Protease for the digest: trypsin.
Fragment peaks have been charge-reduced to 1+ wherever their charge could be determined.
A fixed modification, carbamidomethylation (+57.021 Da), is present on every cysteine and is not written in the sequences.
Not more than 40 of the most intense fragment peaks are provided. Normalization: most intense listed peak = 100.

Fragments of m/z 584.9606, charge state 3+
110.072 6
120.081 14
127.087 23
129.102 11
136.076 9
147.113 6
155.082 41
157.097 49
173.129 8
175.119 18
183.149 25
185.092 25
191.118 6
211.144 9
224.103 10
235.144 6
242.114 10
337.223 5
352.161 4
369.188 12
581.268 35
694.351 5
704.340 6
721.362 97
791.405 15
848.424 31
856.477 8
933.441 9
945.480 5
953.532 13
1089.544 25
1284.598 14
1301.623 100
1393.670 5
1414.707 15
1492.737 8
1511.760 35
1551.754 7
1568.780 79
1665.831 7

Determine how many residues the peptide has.
Residue count: 16.

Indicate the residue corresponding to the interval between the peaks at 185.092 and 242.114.
Measured gap 57.022 versus residue mass 57.021: a match to glycine (G).

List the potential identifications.
SPGPLPDRPDPFSTNR (prob. 0.99)

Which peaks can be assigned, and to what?
175.119  y1 +R
721.362  y6
933.441  y8 +PD
1089.544  y9 +R
1301.623  y11 +PD
1414.707  y12 +L
1511.760  y13 +P
1568.780  y14 +G
1665.831  y15 +P
185.092  b2 +SP
242.114  b3 +G
704.340  y6-NH3
1284.598  y11-NH3
1551.754  y14-NH3
224.103  b3-H2O
157.097  a2
127.087  internal-PG-CO
155.082  internal-PG
183.149  internal-PL-CO
211.144  internal-PL
369.188  internal-PDR
581.268  internal-PDRPD
120.081  immonium F